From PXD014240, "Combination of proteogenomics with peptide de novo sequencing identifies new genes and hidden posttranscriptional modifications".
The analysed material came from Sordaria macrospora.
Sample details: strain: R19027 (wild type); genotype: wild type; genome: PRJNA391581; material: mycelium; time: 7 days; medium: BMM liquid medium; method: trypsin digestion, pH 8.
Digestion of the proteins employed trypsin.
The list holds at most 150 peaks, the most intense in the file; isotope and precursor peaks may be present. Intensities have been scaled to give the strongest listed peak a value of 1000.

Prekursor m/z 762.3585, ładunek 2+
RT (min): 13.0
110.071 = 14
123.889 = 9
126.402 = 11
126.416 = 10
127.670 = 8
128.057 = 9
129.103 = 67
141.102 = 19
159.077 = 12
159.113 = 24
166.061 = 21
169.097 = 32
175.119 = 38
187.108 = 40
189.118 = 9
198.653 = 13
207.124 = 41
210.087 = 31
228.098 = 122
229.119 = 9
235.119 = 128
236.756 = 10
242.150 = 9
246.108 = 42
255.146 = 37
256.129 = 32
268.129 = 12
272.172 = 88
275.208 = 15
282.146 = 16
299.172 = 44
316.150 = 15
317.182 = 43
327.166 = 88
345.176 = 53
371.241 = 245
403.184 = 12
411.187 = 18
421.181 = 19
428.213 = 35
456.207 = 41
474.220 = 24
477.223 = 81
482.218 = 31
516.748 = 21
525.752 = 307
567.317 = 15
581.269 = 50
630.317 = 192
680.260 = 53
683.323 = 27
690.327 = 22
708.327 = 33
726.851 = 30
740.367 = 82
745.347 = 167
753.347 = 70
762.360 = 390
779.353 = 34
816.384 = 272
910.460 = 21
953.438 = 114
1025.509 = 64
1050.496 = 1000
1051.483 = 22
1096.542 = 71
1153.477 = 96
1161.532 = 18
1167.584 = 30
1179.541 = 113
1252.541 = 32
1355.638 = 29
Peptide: ASSVEPHADGSDVPR
Probability correct: 0.99
Molecular formula: C62H98N20O25 | Theoretical neutral mass: 1522.7012 Da | Precursor mass error: +0.8 ppm | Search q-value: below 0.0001 | From protein: High-temperature-induced dauer-formation protein (SMACR_06534, A0A8S8ZXE5) | Organism: Sordaria macrospora | Neutral mass: 1522.702 Da
Ions assigned:
* 110.071 = imm(H)
* 159.077 = b2
* 159.113 = internal-SV-CO
* 175.119 = y1
* 187.108 = internal-SV
* 207.124 = internal-PH-CO
* 228.098 = b3-H2O
* 229.119 = internal-VE
* 235.119 = internal-PH
* 246.108 = b3
* 255.146 = y2-NH3
* 272.172 = y2
* 316.150 = internal-SVE
* 317.182 = a4
* 327.166 = b4-H2O
* 345.176 = b4
* 371.241 = y3
* 403.184 = internal-SSVE
* 421.181 = internal-PHAD
* 456.207 = b5-H2O
* 474.220 = b5
* 477.223 = y9++
* 516.748 = y10-H2O++
* 525.752 = y10++
* 581.269 = y11-H2O++
* 630.317 = y6
* 683.323 = y13++
* 690.327 = b7-H2O
* 708.327 = b7
* 745.347 = y7
* 753.347 = precursor-H2O++
* 762.360 = precursor++
* 816.384 = y8
* 953.438 = y9
* 1050.496 = y10
* 1153.477 = b12
* 1161.532 = y11-H2O
* 1179.541 = y11
* 1252.541 = b13
Further peaks fit a co-eluting peptide: APSTAATEEVYEKK (2+), giving b2 169.097, b3 256.129, y2 275.208, b5 428.213, y4 567.317, y8 1025.509, y10 1167.584